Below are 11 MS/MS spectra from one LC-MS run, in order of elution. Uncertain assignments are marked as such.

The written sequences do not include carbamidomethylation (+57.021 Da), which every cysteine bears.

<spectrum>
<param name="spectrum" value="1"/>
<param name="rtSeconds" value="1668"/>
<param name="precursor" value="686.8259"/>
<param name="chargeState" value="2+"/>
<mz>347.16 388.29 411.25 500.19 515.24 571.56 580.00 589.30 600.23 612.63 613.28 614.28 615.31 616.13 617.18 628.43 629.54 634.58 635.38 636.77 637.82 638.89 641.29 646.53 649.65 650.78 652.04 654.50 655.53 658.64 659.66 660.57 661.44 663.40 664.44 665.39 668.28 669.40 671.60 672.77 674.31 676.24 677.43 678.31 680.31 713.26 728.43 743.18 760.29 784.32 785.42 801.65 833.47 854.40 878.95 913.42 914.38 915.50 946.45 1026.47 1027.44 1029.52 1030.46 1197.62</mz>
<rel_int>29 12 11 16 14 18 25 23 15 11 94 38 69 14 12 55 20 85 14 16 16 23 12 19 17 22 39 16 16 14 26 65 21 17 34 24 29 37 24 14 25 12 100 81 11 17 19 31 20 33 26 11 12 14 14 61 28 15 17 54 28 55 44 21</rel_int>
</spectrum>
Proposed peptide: CWLEGNPQNRV [confident]
Share of listed intensity explained: 33%
Marked peaks:
347.16 → b2
388.29 → y3
589.30 → b4
613.28 → y5
614.28 → y5 M+1
628.43 → b10²⁺
677.43 → precursor-H2O²⁺
743.18 → b6-NH3
760.29 → b6
784.32 → y7
913.42 → y8
914.38 → y8 M+1
1026.47 → y9
1027.44 → y9 M+1

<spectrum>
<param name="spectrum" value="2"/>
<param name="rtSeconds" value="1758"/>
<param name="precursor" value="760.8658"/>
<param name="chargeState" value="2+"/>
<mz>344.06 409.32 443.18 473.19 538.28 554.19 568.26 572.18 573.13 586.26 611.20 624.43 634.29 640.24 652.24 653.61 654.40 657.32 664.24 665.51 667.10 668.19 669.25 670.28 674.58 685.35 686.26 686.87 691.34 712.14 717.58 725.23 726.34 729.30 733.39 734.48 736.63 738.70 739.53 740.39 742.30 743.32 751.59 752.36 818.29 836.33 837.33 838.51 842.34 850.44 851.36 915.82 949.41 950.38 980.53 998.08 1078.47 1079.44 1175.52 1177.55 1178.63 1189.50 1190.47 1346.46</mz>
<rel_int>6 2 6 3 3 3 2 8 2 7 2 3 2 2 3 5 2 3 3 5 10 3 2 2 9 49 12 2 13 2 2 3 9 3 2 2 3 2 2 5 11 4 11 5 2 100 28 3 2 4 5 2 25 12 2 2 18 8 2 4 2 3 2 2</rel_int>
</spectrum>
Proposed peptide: VDEVELPDGGTSFR [confident]
Share of listed intensity explained: 64%
Marked peaks:
344.06 → b3
443.18 → b4
554.19 → b5-H2O
572.18 → b5
573.13 → b5 M+1
657.32 → a6
685.35 → b6
686.26 → b6 M+1
751.59 → precursor-H2O²⁺
818.29 → y8-H2O
836.33 → y8
837.33 → y8 M+1
949.41 → y9
950.38 → y9 M+1
1078.47 → y10
1079.44 → y10 M+1
1177.55 → y11
1178.63 → y11 M+1

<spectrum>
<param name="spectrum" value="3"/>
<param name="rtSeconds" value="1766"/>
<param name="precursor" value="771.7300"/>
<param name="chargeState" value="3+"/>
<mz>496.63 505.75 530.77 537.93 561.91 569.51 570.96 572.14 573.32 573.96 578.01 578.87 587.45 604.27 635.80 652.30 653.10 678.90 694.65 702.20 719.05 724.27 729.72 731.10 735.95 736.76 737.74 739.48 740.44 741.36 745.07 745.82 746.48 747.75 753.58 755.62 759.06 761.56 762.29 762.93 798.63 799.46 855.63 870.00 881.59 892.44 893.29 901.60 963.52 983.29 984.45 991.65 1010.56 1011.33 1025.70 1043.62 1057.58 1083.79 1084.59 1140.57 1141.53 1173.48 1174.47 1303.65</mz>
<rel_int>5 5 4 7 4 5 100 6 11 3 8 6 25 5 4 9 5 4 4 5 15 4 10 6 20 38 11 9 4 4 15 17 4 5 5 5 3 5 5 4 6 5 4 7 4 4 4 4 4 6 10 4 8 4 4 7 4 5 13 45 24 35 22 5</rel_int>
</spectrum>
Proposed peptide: AGVHSGDSISVYPPQTLSQEIK [probable]
Share of listed intensity explained: 55%; Source protein: Carbamoyl phosphate synthase large chain (carB, A0ABT5UR16)
Marked peaks:
505.75 → b11²⁺
570.96 → y10²⁺
587.45 → b12²⁺
604.27 → y5
635.80 → b13²⁺
652.30 → y11²⁺
736.76 → y13-H2O²⁺ or y13-NH3²⁺
739.48 → b15-H2O²⁺
745.82 → y13²⁺
855.63 → b17²⁺
1010.56 → b11
1140.57 → y10
1141.53 → y10 M+1
1173.48 → b12
1174.47 → b12 M+1
1303.65 → y11

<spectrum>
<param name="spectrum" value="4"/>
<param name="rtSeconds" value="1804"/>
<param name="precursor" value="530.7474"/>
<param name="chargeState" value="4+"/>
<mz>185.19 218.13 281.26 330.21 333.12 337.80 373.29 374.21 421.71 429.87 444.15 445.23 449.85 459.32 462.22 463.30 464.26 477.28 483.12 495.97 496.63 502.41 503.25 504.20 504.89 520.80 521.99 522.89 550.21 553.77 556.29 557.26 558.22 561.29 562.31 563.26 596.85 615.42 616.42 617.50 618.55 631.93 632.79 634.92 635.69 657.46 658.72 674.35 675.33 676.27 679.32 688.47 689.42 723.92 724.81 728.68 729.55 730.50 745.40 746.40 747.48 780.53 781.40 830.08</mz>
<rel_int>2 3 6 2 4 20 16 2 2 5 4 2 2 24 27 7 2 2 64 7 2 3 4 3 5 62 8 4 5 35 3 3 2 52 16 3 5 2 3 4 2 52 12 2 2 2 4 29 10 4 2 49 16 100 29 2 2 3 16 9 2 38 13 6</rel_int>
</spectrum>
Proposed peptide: KDHEDESEEYLALVEDAK [confident]
Share of listed intensity explained: 78%; Source protein: Foldase (B2M23_20315, A0AAC9W4V7)
Marked peaks:
218.13 → y2
333.12 → y3
337.80 → y6²⁺
373.29 → y7²⁺
444.15 → y4-H2O
459.32 → b11³⁺
462.22 → y4
463.30 → y4 M+1
483.12 → b12³⁺
520.80 → b13³⁺
550.21 → b9²⁺
553.77 → b14³⁺
561.29 → y5
562.31 → y5 M+1
631.93 → b10²⁺
674.35 → y6
675.33 → y6 M+1
688.47 → b11²⁺
723.92 → b12²⁺
745.40 → y7
746.40 → y7 M+1
780.53 → b13²⁺
830.08 → b14²⁺

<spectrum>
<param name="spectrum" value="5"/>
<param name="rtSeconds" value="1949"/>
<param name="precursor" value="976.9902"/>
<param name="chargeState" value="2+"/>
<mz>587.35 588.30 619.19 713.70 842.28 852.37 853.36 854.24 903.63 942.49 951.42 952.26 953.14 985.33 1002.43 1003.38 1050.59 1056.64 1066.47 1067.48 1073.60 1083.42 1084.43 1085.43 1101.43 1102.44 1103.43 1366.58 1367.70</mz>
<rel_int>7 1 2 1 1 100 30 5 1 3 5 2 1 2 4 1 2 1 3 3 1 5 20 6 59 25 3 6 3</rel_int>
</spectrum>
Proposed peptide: DFLINDNAVVPPAPEGER [possible]
Marked peaks:
587.35 → y5
588.30 → y5 M+1
852.37 → y8
853.36 → y8 M+1
951.42 → y9
952.26 → y9 M+1
1002.43 → b9
1003.38 → b9 M+1
1083.42 → b10-H2O
1084.43 → b10-NH3
1085.43 → b10-NH3 M+1
1101.43 → b10
1102.44 → b10 M+1
1366.58 → b13
1367.70 → b13 M+1

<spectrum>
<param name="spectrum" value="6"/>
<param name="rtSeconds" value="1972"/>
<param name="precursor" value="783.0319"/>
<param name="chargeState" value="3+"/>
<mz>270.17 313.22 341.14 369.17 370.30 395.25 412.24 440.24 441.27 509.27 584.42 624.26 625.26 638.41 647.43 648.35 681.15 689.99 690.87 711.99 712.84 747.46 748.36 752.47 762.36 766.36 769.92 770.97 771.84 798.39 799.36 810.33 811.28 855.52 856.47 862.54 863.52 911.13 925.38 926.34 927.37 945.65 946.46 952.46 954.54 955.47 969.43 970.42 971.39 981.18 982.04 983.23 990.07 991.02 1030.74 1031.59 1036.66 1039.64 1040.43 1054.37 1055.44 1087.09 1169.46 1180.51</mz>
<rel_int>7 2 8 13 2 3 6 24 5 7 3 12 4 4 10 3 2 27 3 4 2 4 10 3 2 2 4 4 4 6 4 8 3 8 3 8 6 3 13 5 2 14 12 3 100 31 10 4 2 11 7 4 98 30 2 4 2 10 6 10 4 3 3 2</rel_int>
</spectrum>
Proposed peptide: GLVVAPTNGCPNLEDWDGNYR [confident]
Share of listed intensity explained: 69%; Source protein: Trimethylamine methyltransferase (B2M23_02255, A0AAC9QRJ9)
Marked peaks:
270.17 → b3
341.14 → a4
369.17 → b4
370.30 → b4 M+1
412.24 → a5
440.24 → b5
441.27 → b5 M+1
509.27 → y4
624.26 → y5
625.26 → y5 M+1
638.41 → b7
647.43 → b13²⁺
689.99 → y11²⁺
711.99 → b14²⁺
752.47 → b8
798.39 → y13²⁺
810.33 → y6
811.28 → y6 M+1
855.52 → y14²⁺
862.54 → b16²⁺
925.38 → y7
926.34 → y7 M+1
952.46 → b10-NH3
954.54 → y16²⁺
969.43 → b10
970.42 → b10 M+1
990.07 → y17²⁺
1039.64 → y18²⁺
1054.37 → y8
1055.44 → y8 M+1
1087.09 → b20²⁺
1180.51 → b12

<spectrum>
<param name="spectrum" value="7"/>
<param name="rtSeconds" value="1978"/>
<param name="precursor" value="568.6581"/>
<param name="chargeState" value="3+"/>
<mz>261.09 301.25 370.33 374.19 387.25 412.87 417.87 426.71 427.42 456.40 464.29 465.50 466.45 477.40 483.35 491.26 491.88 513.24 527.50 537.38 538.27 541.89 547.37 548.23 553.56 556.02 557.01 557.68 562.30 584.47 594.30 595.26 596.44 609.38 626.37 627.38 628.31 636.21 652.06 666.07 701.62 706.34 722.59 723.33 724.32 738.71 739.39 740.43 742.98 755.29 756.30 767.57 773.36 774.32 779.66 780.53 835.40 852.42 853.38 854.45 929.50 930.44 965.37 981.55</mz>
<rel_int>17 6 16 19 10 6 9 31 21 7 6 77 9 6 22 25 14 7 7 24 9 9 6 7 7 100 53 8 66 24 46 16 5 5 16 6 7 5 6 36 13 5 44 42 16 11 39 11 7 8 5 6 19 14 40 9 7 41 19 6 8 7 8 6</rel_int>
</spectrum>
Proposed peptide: KAIAEILLEEGYINK [confident]
Share of listed intensity explained: 60%; Source protein: Small ribosomal subunit protein uS8 (rpsH, A0A0U2VHD9)
Marked peaks:
261.09 → y2
370.33 → b7²⁺
374.19 → y3
417.87 → b8-H2O²⁺ or y7-H2O²⁺
426.71 → y7²⁺ or b8²⁺
483.35 → y8²⁺
491.26 → b9²⁺
513.24 → b5
537.38 → y4
538.27 → y4 M+1
556.02 → b10²⁺
584.47 → b11²⁺
594.30 → y5
595.26 → y5 M+1
609.38 → b6-NH3
626.37 → b6
627.38 → b6 M+1
666.07 → b12²⁺
706.34 → y6-NH3
722.59 → b13²⁺
723.33 → y6
724.32 → y6 M+1
739.39 → b7
740.43 → b7 M+1
779.66 → b14²⁺
852.42 → y7
853.38 → y7 M+1
965.37 → y8
981.55 → b9

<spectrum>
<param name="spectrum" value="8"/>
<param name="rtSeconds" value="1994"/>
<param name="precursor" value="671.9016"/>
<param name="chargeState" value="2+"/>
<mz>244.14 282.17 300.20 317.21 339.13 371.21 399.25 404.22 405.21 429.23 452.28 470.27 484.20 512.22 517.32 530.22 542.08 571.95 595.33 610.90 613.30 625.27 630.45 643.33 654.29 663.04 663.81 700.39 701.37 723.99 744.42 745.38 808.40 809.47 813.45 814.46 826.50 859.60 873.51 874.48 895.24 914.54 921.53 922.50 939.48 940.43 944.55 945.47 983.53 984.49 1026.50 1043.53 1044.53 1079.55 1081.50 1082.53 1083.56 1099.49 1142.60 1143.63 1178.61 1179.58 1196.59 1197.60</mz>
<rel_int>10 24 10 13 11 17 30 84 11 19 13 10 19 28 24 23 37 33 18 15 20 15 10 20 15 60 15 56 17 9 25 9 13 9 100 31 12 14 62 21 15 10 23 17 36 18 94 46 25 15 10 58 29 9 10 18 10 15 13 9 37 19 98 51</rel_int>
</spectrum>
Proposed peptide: ISVVAENIISAVK [confident]
Share of listed intensity explained: 62%
Marked peaks:
282.17 → b3-H2O
300.20 → b3
317.21 → y3
371.21 → a4
399.25 → b4
404.22 → y4
405.21 → y4 M+1
452.28 → b5-H2O
470.27 → b5
517.32 → y5
571.95 → y11²⁺
630.45 → y6
663.04 → precursor-H2O²⁺
744.42 → y7
745.38 → y7 M+1
808.40 → b8-H2O
809.47 → b8-H2O M+1
826.50 → b8
873.51 → y8
874.48 → y8 M+1
921.53 → b9-H2O
939.48 → b9
940.43 → b9 M+1
944.55 → y9
945.47 → y9 M+1
1026.50 → b10
1043.53 → y10
1044.53 → y10 M+1
1079.55 → b11-H2O
1142.60 → y11
1143.63 → y11 M+1
1178.61 → b12-H2O
1179.58 → b12-H2O M+1
1196.59 → b12
1197.60 → b12 M+1

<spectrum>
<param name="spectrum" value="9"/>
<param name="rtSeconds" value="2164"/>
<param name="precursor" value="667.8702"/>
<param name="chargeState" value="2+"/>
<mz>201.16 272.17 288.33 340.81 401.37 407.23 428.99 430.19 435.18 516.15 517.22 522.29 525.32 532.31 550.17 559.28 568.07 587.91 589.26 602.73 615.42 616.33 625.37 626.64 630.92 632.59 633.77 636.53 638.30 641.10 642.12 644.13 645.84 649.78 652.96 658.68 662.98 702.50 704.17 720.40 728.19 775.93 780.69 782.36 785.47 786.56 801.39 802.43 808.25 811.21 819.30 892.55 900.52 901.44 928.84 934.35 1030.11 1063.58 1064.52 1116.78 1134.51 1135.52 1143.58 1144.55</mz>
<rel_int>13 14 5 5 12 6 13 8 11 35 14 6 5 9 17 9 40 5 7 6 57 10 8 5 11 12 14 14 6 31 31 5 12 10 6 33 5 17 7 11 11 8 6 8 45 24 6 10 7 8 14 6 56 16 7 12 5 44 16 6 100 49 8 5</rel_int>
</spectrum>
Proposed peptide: TVAYDGIVDLLR [confident]
Share of listed intensity explained: 67%; Source protein: Phosphoglycolate phosphatase (B2M23_00965, A0AAC9QQU0)
Marked peaks:
201.16 → b2
272.17 → b3
288.33 → y2
401.37 → y3
407.23 → a4
435.18 → b4
516.15 → y4
517.22 → y4 M+1
522.29 → a5
532.31 → b5-H2O or y9²⁺
550.17 → b5
568.07 → y10²⁺
589.26 → b6-H2O
615.42 → y5
616.33 → y5 M+1
658.68 → precursor-H2O²⁺
720.40 → b7
785.47 → y7
786.56 → y7 M+1
801.39 → b8-H2O
819.30 → b8
900.52 → y8
901.44 → y8 M+1
934.35 → b9
1063.58 → y9
1064.52 → y9 M+1
1116.78 → y10-H2O
1134.51 → y10
1135.52 → y10 M+1

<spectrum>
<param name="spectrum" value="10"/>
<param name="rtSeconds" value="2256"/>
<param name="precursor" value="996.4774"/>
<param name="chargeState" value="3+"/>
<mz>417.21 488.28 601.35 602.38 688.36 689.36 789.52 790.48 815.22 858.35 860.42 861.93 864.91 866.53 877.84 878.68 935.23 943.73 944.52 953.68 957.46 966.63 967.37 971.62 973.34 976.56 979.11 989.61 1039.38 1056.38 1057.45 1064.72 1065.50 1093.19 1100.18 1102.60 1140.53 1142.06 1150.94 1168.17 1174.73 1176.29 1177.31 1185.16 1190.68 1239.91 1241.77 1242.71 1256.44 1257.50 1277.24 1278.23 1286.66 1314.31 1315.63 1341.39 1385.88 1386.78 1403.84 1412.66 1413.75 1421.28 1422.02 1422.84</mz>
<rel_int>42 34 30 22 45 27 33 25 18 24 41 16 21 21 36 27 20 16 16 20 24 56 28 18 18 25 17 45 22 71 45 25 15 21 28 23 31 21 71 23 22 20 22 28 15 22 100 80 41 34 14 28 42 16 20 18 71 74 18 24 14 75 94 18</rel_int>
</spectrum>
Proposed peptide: GSYADEYGNVTVENEVASLEATSIAQAAK [probable]
Share of listed intensity explained: 55%
Marked peaks:
417.21 → y4
488.28 → y5
601.35 → y6
688.36 → y7
789.52 → y8
815.22 → b15²⁺ or a8
860.42 → y9
866.53 → y17²⁺
943.73 → b18²⁺
957.46 → b9 or y19-H2O²⁺
966.63 → y19²⁺
989.61 → y10
1039.38 → b10-NH3
1056.38 → b10
1057.45 → b10 M+1
1064.72 → b20²⁺ or y21-NH3²⁺
1100.18 → b21²⁺
1102.60 → y11
1150.94 → b22²⁺
1185.16 → b23-H2O²⁺
1241.77 → b24-H2O²⁺
1256.44 → b12
1257.50 → b12 M+1
1277.24 → b25-H2O²⁺
1385.88 → b27²⁺
1421.28 → b28²⁺
1422.02 → y27²⁺

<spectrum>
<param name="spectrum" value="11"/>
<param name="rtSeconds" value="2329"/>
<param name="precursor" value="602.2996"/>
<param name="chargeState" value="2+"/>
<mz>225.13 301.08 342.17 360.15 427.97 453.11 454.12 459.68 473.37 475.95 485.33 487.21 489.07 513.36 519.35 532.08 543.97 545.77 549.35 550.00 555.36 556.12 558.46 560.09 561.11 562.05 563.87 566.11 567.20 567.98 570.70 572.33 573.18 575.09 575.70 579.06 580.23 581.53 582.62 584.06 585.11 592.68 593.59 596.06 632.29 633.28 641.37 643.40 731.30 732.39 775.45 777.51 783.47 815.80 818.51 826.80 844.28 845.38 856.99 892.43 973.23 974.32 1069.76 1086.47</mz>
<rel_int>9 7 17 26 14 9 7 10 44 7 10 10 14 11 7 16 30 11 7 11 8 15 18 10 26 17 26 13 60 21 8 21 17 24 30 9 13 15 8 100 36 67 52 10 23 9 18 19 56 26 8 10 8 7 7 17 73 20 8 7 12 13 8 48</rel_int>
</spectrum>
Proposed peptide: GDGAEMAVIELV [confident]
Share of listed intensity explained: 32%; Source protein: Large ribosomal subunit protein bL17 (rplQ, A0AAC9QT67)
Marked peaks:
301.08 → b4
342.17 → y3-H2O
360.15 → y3
473.37 → y4
561.11 → b6
572.33 → y5
632.29 → b7
633.28 → b7 M+1
643.40 → y6
731.30 → b8
732.39 → b8 M+1
844.28 → b9
845.38 → b9 M+1
1086.47 → b11

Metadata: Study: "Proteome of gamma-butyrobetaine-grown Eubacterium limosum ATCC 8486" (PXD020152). The sample analysed here came from Eubacterium limosum. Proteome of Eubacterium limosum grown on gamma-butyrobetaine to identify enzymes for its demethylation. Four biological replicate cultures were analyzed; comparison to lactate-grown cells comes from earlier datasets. Cells lysed (RIPA, urea/thiourea), TCA precipitated, reduced, alkylated, trypsin digested; online 2D LC (high-pH C18 in 8 fractions, then low-pH C18) on Orbitrap Fusion, data-dependent MS/MS. Sample details: strain: ATCC 8486; genome: CP019962.1; material: cells; treatment: gamma-butyrobetaine as growth substrate; dose: 50 mM; medium: defined anaerobic low salt medium. Digestion of the proteins employed trypsin. For these measurements the instrument was Orbitrap Fusion. Expect fragment mass errors of up to 0.5 m/z.